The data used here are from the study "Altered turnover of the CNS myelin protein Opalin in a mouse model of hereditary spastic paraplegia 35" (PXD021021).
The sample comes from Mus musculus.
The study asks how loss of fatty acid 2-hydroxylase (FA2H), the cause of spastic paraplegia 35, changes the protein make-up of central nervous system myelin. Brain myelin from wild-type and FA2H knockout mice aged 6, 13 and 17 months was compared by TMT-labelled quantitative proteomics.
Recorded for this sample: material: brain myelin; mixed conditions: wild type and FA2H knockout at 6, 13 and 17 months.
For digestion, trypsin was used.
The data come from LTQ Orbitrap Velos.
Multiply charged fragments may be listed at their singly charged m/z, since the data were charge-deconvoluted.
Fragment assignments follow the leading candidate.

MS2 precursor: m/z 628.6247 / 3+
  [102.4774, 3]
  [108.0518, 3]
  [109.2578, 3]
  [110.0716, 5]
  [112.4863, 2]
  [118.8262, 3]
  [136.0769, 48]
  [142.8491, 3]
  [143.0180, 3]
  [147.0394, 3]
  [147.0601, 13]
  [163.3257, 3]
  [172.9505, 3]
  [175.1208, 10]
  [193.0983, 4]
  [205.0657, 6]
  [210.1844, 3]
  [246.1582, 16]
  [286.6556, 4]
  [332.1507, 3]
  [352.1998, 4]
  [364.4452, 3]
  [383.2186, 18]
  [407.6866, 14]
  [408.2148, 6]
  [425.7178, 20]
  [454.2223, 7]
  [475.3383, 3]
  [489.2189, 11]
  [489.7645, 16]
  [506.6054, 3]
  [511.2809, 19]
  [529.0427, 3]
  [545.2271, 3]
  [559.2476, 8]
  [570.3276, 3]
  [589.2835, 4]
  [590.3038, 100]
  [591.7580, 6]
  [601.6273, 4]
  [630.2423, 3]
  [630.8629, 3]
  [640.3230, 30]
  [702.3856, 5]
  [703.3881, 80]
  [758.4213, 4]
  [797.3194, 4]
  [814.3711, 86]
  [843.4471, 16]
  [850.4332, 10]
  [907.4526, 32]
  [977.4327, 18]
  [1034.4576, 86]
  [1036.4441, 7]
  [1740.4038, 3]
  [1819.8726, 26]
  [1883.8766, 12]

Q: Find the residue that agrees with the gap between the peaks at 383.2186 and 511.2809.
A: The gap comes to 128.0623. The residue that fits is glutamine (Q), residue mass 128.0586.

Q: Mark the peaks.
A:
590.3038: b4
814.3711: y6
1034.4576: y8
703.3881: b5
136.0769: immonium Y
907.4526: b7
640.3230: y5
511.2809: y4
383.2186: y3
977.4327: y7
843.4471: b7-CH4SO
246.1582: y2
407.6866: y6^2+
1883.8766: parent
489.2189: y7^2+
850.4332: b6
175.1208: y1
205.0657: int(M(ox)G)
110.0716: immonium H

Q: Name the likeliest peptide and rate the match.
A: (tmt)-ASSDLM(ox)GYC(pam)EQHAR
Confidence in the match: 99%
Other contenders: -

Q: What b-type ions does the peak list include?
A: b4, b5, b6 and b7.

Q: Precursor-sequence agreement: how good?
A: The calculated m/z is 628.6241, so the error is +1.0 ppm.

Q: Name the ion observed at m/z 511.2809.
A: For m/z 511.2809, the assignment is y4: the last 4 residues (QHAR), charge 1+.